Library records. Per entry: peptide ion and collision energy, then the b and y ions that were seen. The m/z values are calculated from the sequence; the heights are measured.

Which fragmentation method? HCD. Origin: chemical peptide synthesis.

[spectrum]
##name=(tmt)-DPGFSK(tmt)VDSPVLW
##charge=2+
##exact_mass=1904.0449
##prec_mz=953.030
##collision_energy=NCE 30
# Peak m/z  abundance  label
205.0972  2.0  y1
318.1812  5.0  y2
345.1971  54.0  b1
499.2714  1.0  b3
514.3024  4.0  y4
545.8185  4.0  b6++
595.3527  7.0  b7++
601.3344  4.0  y5
646.3398  2.0  b4
652.8661  100.0  b8++
696.3822  20.0  b9++
733.3718  1.0  b5
744.9086  6.0  b10++
780.9348  13.0  y12++
794.4427  62.0  b11++
850.9848  77.0  b12++
1259.7197  1.0  y9
1304.7251  5.0  b8
1391.7571  2.0  b9
1560.8623  11.0  y12

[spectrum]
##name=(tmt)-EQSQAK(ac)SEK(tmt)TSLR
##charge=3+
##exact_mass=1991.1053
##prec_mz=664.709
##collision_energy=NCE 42
# Peak m/z  abundance  label
175.1190  100.0  y1
288.2030  12.0  y2
359.2128  53.0  b1
375.2350  16.0  y3
417.2740  26.0  y5++
472.2560  2.0  b6++
476.2827  17.0  y4
481.7953  7.0  y6++
487.2714  41.0  b2
525.3113  12.0  y7++
574.3034  30.0  b3
610.3640  9.0  y8++
645.8826  13.0  y9++
702.3620  47.0  b4
709.9119  8.0  y10++
753.4279  23.0  y11++
758.9222  14.0  b9++
773.3991  39.0  b5
809.4460  19.0  b10++
817.4572  26.0  y12++
833.5406  9.0  y5
852.9620  15.0  b11++
909.5041  32.0  b12++
943.5046  16.0  b6
962.5832  6.0  y6
1030.5366  8.0  b7
1049.6152  21.0  y7
1159.5792  8.0  b8
1219.7208  10.0  y8
1290.7579  9.0  y9
1505.8485  3.0  y11

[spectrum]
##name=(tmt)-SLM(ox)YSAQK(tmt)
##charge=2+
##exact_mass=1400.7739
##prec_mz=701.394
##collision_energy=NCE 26
# Peak m/z  abundance  label
317.2022  52.0  b1
376.2757  79.0  y1
430.2863  66.0  b2
504.3343  49.0  y2
575.3714  48.0  y3
577.3217  71.0  b3
662.4034  100.0  y4
740.3850  54.0  b4
825.4668  88.0  y5
827.4171  53.0  b5
898.4542  59.0  b6
972.5022  29.0  y6
1026.5127  48.0  b7
1085.5863  42.0  y7

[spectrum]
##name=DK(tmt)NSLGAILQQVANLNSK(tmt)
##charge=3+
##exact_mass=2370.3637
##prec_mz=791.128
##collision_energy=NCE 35
# Peak m/z  abundance  label
376.2757  100.0  y1
422.7399  6.9  b6++
458.2585  27.6  b7++
463.3078  34.5  y2
514.8005  13.8  b8++
571.3425  10.3  b9++
577.3507  75.9  y3
587.3350  10.3  b3
635.3718  6.9  b10++
674.3671  10.3  b4
690.4348  31.0  y4
699.4011  17.2  b11++
748.9354  10.3  b12++
787.4511  34.5  b5
804.4777  55.2  y5
844.4726  20.7  b6
875.5148  96.5  y6
915.5097  86.2  b7
974.5832  41.4  y7
1028.5938  68.9  b8
1102.6418  17.2  y8
1141.6779  34.5  b9
1230.7003  17.2  y9
1269.7365  17.2  b10
1343.7844  10.3  y10

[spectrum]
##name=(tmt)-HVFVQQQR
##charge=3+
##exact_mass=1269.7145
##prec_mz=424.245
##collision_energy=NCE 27
# Peak m/z  abundance  label
175.1190  12.0  y1
184.1182  6.0  b1++
233.6524  19.0  b2++
280.1510  5.0  y4++
303.1775  12.0  y2
307.1866  51.0  b3++
329.6852  8.0  y5++
356.7208  13.0  b4++
367.2291  72.0  b1
403.2194  7.0  y6++
420.7501  7.0  b5++
431.2361  44.0  y3
466.2975  100.0  b2
484.7794  2.0  b6++
559.2947  98.0  y4
613.3660  60.0  b3
658.3631  66.0  y5
712.4344  16.0  b4
805.4315  18.0  y6
904.4999  1.0  y7

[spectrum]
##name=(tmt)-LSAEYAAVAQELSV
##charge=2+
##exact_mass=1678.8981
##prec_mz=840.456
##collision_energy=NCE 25
# Peak m/z  abundance  label
205.1183  8.5  y2
318.2024  7.0  y3
343.2543  1.4  b1
447.2449  5.6  y4
575.3035  5.6  y5
630.3660  7.0  b4
646.3406  8.5  y6
745.4091  2.8  y7
793.4293  9.9  b5
864.4664  24.0  b6
935.5035  70.4  b7
1034.5720  100.0  b8
1105.6091  57.7  b9
1233.6677  15.5  b10
1362.7102  12.7  b11

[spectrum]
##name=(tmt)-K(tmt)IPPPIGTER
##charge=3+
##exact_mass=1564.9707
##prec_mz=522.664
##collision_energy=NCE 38
# Peak m/z  abundance  label
175.1190  26.0  y1
294.2177  71.0  b1++
304.1616  1.0  y2
336.6874  7.0  y6++
350.7597  100.0  b2++
385.2138  29.0  y7++
399.2861  21.0  b3++
433.7402  16.0  y8++
447.8125  4.0  b4++
462.2307  6.0  y4
496.3389  1.0  b5++
552.8809  7.0  b6++
575.3148  5.0  y5
581.3916  7.0  b7++
587.4281  28.0  b1
631.9155  4.0  b8++
672.3675  27.0  y6
696.4368  5.0  b9++
700.5121  14.0  b2
769.4203  27.0  y7
866.4730  45.0  y8
979.5571  5.0  y9